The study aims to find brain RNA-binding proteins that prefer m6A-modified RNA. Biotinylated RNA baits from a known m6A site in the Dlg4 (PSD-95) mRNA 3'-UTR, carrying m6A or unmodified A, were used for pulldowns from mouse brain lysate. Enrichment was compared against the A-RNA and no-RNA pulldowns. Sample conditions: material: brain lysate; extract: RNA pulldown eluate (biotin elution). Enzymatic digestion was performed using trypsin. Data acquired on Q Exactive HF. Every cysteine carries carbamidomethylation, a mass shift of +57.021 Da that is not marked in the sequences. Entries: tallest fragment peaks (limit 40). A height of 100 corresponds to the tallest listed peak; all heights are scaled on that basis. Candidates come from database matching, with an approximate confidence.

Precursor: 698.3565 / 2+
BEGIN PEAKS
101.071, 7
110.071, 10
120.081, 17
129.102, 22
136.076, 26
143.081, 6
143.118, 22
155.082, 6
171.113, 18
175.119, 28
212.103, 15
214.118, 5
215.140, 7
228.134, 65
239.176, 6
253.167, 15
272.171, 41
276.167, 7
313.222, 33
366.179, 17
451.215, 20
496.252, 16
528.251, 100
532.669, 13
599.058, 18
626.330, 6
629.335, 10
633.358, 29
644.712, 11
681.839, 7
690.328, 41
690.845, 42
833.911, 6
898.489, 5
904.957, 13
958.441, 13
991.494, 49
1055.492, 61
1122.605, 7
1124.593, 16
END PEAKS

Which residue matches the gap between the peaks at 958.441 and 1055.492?
Gap 97.051: proline (P), residue mass 97.053.

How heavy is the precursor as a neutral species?
The m/z less the proton mass (1.00728), all multiplied by 2, is 1394.698 Da.

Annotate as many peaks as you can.
143.12 [a2], 155.08 [internal PG], 171.11 [b2], 175.12 [y1], 212.10 [internal PN], 228.13 [b3], 366.18 [internal PGPN], 451.22 [y8^2], 496.25 [y10-CH4SO^2], 528.25 [y10^2], 626.33 [y6-CH4SO], 690.33 [y6], 958.44 [y9], 991.49 [y10-CH4SO], 1055.49 [y10]

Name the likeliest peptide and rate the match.
GLGLPGPNPSPM[+15.9949]SR (confidence 99%)

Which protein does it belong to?
Decreased expression in renal and prostate cancer protein (Derpc, P0CG14), residues 327 to 340.

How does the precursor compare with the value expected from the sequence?
That is an error of +0.6 ppm, since the calculated m/z is 698.3561.

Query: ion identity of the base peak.
At m/z 528.251: y10^2, corresponding to the last 10 residues (PGPNPSPMSR), charge 2+.